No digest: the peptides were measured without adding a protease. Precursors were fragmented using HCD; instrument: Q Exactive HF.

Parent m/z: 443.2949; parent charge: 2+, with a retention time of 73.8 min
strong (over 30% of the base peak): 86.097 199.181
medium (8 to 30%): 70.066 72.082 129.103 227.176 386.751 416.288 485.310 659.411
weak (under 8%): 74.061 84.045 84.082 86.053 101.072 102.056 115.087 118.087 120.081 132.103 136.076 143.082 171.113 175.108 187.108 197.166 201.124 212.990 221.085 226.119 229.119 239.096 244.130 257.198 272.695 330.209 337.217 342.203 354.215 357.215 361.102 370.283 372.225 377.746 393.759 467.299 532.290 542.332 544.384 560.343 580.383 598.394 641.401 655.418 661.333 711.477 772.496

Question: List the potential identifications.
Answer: LLDKKIGV, 0.99

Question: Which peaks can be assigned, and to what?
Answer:
mz,ion
118.087,y1
175.108,y2
416.288,y4
544.384,y5
272.695,y5 2+
659.411,y6
330.209,y6 2+
772.496,y7
386.751,y7 2+
227.176,b2
342.203,b3
598.394,b5
711.477,b6
641.401,y6-H2O
377.746,y7-H2O 2+
580.383,b5-H2O
199.181,a2
171.113,internal-IG
201.124,internal-LD-CO
229.119,internal-LD
244.130,internal-DK
257.198,internal-KK
357.215,internal-LDK
370.283,internal-KKI
372.225,internal-DKK
485.310,internal-LDKK
72.082,V immonium
84.082,K-NH3 immonium
86.097,L/I immonium